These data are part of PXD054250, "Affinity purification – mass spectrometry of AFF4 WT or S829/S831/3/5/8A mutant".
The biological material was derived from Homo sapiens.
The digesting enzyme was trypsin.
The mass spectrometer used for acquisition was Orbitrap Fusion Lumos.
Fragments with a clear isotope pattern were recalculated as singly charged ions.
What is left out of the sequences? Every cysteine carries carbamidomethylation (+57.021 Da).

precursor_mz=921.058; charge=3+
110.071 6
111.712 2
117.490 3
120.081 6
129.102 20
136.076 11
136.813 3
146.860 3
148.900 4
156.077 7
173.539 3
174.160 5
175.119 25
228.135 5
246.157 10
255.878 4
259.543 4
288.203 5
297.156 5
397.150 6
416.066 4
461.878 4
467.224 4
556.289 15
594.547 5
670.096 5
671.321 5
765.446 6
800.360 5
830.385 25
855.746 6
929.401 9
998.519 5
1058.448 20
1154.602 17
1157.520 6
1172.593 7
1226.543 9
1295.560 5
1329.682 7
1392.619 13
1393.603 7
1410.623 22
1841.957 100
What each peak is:
175.119	y1 +R
556.289	y4 +SFF
671.321	y5 +D
800.360	y6 +E
929.401	y7 +E
1058.448	y8 +E
1157.520	y9 +V
1226.543	y10-98
1410.623	y12-98
830.385	b7-98
1154.602	b10-98
120.081	F immonium
136.076	Y immonium
Top hit: YPESNRT(ph)PVKPSS(ph)VEEEDSFFR at M+1 (tentative, 50%) or YPES(ph)NRTPVKPSS(ph)VEEEDSFFR at M+1 (speculative, 15%) or YPESNRT(ph)PVKPS(ph)SVEEEDSFFR at M+1 (speculative, 15%)
Observed mass: 2760.152 Da (M+1 peak)